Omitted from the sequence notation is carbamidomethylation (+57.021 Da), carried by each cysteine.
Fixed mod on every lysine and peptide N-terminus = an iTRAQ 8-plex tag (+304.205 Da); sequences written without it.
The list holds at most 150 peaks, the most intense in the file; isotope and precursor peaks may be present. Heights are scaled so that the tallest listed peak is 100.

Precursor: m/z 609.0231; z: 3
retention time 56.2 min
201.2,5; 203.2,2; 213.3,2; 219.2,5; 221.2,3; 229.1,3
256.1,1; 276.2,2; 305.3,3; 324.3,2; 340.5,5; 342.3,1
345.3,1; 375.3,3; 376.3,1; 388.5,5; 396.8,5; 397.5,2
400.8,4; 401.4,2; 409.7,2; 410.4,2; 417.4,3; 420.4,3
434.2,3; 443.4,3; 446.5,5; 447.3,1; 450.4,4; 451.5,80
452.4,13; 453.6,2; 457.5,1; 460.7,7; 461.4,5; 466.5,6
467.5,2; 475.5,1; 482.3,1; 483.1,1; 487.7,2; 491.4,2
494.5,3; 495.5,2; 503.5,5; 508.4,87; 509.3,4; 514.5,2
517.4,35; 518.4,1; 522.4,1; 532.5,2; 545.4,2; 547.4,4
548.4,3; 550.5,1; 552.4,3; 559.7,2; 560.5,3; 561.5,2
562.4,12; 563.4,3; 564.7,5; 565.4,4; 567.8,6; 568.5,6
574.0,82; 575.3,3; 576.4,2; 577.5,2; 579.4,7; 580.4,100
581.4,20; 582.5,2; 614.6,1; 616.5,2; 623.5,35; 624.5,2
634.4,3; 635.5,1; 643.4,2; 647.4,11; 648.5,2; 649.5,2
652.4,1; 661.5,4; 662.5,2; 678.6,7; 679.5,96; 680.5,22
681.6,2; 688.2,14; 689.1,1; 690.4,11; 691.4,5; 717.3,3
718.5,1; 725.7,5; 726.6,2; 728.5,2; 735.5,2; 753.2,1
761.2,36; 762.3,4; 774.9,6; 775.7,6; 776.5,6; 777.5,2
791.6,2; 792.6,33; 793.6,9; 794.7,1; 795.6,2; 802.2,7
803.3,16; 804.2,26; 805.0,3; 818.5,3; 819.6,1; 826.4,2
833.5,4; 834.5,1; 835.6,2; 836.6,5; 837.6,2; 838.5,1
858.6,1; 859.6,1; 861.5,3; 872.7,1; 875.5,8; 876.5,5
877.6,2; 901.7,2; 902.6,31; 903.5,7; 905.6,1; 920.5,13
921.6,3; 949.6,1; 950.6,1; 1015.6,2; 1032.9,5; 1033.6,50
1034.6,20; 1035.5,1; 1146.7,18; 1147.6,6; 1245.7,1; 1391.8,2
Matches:
#1 N[Deamidated]AGVEGSLIVEK (prob. 98%)
Formula: C66[13C]14H137N19[15N]2O26 | Theoretical neutral mass: 1824.0454 Da | Error: +1.1 ppm | Share of listed intensity explained: 66%
Annotation: 417.4 [b6++]; 420.4 [b1]; 451.5 [y1]; 452.4 [y1 iso1]; 491.4 [b2]; 508.4 [b8-H2O++]; 517.4 [b8++]; 562.4 [y2-H2O]; 574.0 [b9++]; 580.4 [y2]; 581.4 [y2 iso1]; 623.5 [b10++]; 647.4 [b4]; 648.5 [b4 iso1]; 661.5 [y3-H2O]; 662.5 [y3-H2O iso1]; 679.5 [y3]; 680.5 [y3 iso1]; 688.2 [b11++]; 792.6 [y4]; 793.6 [y4 iso1]; 833.5 [b6]; 834.5 [b6 iso1]; 902.6 [b7-H2O]; 920.5 [b7]; 921.6 [b7 iso1]; 1015.6 [b8-H2O]; 1033.6 [b8]; 1034.6 [b8 iso1]; 1146.7 [b9]; 1147.6 [b9 iso1]

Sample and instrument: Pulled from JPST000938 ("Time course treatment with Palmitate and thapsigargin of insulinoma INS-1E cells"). Taxonomy: Rattus rattus. The sample was digested using trypsin. Instrument: LTQ Orbitrap Velos; fragmentation: CID. The fragment scans are low resolution (about ±0.5 m/z).